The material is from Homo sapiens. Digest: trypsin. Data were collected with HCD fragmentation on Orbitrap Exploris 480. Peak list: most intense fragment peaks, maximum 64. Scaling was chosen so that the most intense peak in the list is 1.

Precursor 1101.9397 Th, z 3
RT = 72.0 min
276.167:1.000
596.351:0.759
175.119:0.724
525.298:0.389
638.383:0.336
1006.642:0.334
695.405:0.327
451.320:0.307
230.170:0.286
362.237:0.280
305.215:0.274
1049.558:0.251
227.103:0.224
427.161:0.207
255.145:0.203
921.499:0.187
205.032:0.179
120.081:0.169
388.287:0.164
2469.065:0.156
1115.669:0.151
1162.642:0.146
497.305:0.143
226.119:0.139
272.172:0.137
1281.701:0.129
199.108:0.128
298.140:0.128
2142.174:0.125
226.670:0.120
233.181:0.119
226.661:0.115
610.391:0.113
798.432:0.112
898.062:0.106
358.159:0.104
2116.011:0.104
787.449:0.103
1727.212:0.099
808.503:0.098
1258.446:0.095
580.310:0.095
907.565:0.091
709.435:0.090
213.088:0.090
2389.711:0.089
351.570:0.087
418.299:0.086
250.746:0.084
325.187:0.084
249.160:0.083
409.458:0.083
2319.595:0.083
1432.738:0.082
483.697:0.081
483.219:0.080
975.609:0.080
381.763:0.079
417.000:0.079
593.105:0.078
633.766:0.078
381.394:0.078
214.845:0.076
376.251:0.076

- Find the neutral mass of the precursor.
  Applying (m/z − 1.00728) × 3 yields 3302.797 Da.

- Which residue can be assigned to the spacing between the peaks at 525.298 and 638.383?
  Subtraction gives 113.085, which matches the residue mass of leucine or isoleucine (L/I) (113.084).

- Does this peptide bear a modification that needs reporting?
  Yes, it carries a TMTpro tag on the N-terminus and a TMTpro tag on K13.

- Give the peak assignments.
  - y1 +R, 175.12
- y2 +P, 272.17
- y6, 596.35
- y7 +I, 709.44
- y8 +V, 808.50
- y9 +V, 907.57
- y10 +V, 1006.64
- y13 +GCD, 1281.70
- y18, 2142.17
- b1 +[TMTpro]-G, 362.24
- b2 +Y, 525.30
- b3 +L, 638.38
- b4 +G, 695.41
- b6 +PE, 921.50
- b7 +Q, 1049.56
- b8 +L, 1162.64
- y2-NH3, 255.15
- a2, 497.31
- a3, 610.39
- PE-CO internal, 199.11
- PD internal, 213.09
- PAG internal, 226.12
- PE internal, 227.10
- PAGV internal, 325.19
- tag ion, 305.22

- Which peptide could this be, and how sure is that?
  [TMTpro]-GYLGPEQLPDCLK[TMTpro]GCDVVVIPAGVPR (high)

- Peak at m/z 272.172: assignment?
  m/z 272.172 is identified as y2, representing the last 2 residues (PR), charge 1+.

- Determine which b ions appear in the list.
  b1, b2, b3, b4, b6, b7 and b8.